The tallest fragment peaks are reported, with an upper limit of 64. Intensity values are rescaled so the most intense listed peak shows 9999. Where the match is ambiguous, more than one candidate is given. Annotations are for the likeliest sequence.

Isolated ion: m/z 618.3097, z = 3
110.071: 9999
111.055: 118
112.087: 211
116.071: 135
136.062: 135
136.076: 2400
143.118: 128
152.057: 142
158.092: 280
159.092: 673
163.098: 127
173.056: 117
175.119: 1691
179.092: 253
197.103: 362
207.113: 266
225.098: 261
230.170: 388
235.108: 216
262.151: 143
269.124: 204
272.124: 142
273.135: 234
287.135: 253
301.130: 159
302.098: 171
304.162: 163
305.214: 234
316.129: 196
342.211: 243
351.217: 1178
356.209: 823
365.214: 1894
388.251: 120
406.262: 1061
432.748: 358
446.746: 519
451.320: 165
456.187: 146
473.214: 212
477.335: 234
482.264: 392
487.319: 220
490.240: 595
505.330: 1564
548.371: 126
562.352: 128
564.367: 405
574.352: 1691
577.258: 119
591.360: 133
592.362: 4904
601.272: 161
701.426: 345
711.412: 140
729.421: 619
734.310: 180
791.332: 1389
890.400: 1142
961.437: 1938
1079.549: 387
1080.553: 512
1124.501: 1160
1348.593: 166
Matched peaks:
| m/z | ion |
|---|---|
| 175.119 | y1 |
| 304.162 | y2 |
| 490.240 | y3 |
| 734.310 | y5 |
| 791.332 | y6 |
| 890.400 | y7 |
| 961.437 | y8 |
| 1124.501 | y9 |
| 1348.593 | y11 |
| 406.262 | b1 |
| 505.330 | b2 |
| 592.362 | b3 |
| 729.421 | b4 |
| 365.214 | b4 2+ |
| 446.746 | b5 2+ |
| 482.264 | b6 2+ |
| 158.092 | y1-NH3 |
| 287.135 | y2-NH3 |
| 473.214 | y3-NH3 |
| 601.272 | y4-H2O |
| 487.319 | b2-H2O |
| 574.352 | b3-H2O |
| 711.412 | b4-H2O |
| 356.209 | b4-H2O 2+ |
| 477.335 | a2 |
| 564.367 | a3 |
| 701.426 | a4 |
| 173.056 | int. GD |
| 197.103 | int. SH-CO |
| 207.113 | int. YA-CO |
| 225.098 | int. SH |
| 235.108 | int. YA |
| 272.124 | int. VGD |
| 273.135 | int. HY-CO |
| 301.130 | int. HY |
| 302.098 | int. GDE |
| 316.129 | int. EW |
| 110.071 | Imm-H |
| 112.087 | Imm-R-NH3 |
| 136.076 | Imm-Y |
| 159.092 | Imm-W |
| 305.214 | whole tag |
Putative peptide: (tmtpro)-TVSHYAVGDEWER
Probability: 99%
Mods: a TMTpro tag on the N-terminus; Chemical formula: C76[13C]7H122N20[15N]2O26; Calculated monoisotopic mass: 1851.9076 Da; Source protein: Fibronectin (FN1, P02751); Organism: Homo sapiens; Termini: one end was not made by the enzyme; Order not shown by the fragments: D9-E10

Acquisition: Sample source (organism): Homo sapiens. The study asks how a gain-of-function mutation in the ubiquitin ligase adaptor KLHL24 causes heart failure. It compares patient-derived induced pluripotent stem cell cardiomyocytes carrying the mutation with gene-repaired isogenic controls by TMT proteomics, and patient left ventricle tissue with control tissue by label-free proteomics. Enzyme used for proteolysis: trypsin. The fragmentation method was HCD, and the measurements were made on Orbitrap Exploris 480.